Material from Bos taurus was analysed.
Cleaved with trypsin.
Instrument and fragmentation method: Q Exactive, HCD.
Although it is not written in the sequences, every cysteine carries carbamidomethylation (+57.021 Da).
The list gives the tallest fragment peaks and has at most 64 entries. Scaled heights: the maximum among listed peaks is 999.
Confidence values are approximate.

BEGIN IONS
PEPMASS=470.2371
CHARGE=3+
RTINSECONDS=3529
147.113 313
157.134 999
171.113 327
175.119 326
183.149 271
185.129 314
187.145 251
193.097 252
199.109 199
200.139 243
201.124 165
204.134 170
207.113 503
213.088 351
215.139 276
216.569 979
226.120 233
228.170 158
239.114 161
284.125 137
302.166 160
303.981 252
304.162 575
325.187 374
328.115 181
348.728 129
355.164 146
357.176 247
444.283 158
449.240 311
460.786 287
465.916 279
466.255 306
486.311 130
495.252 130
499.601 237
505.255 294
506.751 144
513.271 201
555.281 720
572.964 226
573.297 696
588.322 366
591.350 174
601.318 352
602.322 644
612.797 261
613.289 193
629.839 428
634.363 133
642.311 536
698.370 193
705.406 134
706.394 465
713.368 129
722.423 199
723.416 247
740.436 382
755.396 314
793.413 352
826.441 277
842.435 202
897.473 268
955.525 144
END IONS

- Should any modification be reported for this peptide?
  No, none to report.

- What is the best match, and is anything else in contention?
  AIDPDAALHAVCR
Confidence: very high

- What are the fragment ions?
  y1+ = 175.12; y4+ = 505.26; y5+ = 642.31; y6+ = 755.40; y7+ = 826.44; y8+ = 897.47; y8++ = 449.24; y9++ = 506.75; y10++ = 555.28; y11++ = 612.80; b2+ = 185.13; a2+ = 157.13; internal-PDA = 284.13; internal-DPD = 328.12; internal-PDAA = 355.16

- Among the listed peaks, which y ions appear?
  y1, y4, y5, y6, y7, y8, y9, y10 and y11.

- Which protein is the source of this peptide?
  Superoxide dismutase [Cu-Zn] (SOD3, A0AAA9TFG3), residues 111 to 123.